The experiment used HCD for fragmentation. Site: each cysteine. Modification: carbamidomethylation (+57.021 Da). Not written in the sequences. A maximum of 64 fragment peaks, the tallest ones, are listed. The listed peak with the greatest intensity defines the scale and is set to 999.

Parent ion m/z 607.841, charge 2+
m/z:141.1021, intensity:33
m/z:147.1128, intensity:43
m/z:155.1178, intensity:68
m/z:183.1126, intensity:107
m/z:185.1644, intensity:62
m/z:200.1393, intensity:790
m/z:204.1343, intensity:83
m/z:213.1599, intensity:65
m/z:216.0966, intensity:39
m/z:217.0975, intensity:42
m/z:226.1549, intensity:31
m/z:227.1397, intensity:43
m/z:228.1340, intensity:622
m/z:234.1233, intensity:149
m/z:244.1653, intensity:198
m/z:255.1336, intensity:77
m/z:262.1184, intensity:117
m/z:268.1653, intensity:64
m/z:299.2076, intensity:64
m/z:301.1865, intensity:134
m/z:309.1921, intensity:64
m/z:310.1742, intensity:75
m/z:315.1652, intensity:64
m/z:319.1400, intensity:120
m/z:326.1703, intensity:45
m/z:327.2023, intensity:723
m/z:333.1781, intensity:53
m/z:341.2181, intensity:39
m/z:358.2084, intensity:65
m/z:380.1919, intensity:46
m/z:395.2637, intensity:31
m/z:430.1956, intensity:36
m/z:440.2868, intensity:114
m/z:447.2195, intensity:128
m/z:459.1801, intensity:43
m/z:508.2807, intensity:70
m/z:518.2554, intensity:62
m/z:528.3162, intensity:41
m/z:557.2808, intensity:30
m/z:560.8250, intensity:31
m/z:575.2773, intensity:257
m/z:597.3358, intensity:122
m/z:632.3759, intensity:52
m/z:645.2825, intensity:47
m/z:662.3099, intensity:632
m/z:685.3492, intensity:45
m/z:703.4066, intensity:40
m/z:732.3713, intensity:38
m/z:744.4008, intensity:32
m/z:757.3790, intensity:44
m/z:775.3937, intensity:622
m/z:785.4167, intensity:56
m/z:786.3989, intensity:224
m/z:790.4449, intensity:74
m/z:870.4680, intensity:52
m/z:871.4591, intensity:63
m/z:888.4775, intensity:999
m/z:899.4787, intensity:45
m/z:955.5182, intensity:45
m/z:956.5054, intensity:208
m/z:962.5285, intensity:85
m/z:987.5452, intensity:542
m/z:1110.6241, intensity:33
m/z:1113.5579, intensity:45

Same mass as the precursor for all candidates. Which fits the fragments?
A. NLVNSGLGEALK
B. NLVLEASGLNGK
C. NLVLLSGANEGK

Selected: C, NLVLLSGANEGK. Matched b and y ions by option: 5 for A, 8 for B and 13 for C.

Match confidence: 0.99
Fragment annotation:
| m/z | ion |
|---|---|
| 147.1128 | y1 |
| 185.1644 | internal LV-CO |
| 200.1393 | a2 |
| 204.1343 | y2 |
| 213.1599 | internal LV |
| 216.0966 | internal SGA |
| 228.1340 | b2 |
| 299.2076 | a3 |
| 309.1921 | b3-H2O |
| 310.1742 | b3-NH3 |
| 315.1652 | y3-H2O |
| 327.2023 | b3 |
| 333.1781 | y3 |
| 430.1956 | y4-NH3 |
| 440.2868 | b4 |
| 447.2195 | y4 |
| 518.2554 | y5 |
| 575.2773 | y6 |
| 645.2825 | y7-NH3 |
| 662.3099 | y7 |
| 757.3790 | y8-H2O |
| 775.3937 | y8 |
| 870.4680 | y9-H2O |
| 871.4591 | y9-NH3 |
| 888.4775 | y9 |
| 987.5452 | y10 |